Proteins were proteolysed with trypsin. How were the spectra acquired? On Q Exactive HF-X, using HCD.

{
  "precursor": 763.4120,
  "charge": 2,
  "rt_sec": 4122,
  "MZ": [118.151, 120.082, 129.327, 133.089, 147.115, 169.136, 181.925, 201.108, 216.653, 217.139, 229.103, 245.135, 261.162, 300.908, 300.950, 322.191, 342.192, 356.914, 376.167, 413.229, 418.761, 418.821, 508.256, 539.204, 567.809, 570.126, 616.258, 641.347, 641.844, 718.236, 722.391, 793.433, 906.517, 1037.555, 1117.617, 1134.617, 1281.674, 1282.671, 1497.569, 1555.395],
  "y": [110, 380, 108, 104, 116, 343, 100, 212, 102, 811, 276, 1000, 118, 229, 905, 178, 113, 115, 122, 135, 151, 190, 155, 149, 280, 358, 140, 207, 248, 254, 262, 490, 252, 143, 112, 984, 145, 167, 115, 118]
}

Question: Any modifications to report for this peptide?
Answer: No, nothing to report.

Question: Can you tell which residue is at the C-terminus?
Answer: The residue is arginine (R).

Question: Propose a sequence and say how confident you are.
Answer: IMFPMIATLGEFR
Match probability: 99%

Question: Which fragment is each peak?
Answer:
322.191  y2
508.256  y4
722.391  y6
793.433  y7
906.517  y8
1037.555  y9
1134.617  y10
567.809  y10^2+
1281.674  y11
641.347  y11^2+
245.135  b2
217.139  a2
201.108  int PM-28
229.103  int PM
413.229  int PMIA
120.082  imm F
641.844  y11^2+ isotope
1282.671  y11 isotope

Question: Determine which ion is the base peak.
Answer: The ion observed at m/z 245.135 is b2. It represents the first 2 residues (IM), charge 1+.

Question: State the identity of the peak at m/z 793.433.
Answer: The signal at m/z 793.433 corresponds to y7, namely the last 7 residues (ATLGEFR), charge 1+.

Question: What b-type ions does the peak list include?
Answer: b2.

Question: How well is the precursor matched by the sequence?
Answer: The computed m/z is 763.3989; the error is therefore +17.1 ppm.